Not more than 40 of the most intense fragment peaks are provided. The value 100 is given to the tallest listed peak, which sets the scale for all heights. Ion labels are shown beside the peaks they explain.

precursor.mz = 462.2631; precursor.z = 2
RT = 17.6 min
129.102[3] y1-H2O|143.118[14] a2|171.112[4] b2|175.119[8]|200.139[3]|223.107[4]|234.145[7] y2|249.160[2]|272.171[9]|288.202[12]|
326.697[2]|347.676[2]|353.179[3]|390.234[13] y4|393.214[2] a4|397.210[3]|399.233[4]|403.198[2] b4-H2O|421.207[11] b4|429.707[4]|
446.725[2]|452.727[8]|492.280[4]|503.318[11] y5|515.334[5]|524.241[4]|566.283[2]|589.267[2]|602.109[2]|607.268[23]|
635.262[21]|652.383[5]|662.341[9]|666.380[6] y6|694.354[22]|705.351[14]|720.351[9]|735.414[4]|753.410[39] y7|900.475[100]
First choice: GISYIGVSK
Est. probability: 99%
Modifications: none | Bonds covered: 5 of 8 | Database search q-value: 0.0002 | Neutral mass: 922.512 Da

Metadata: The sample derives from Polytomella sp. SAG 198.80. Digested with trypsin. Instrument of acquisition: Q Exactive HF.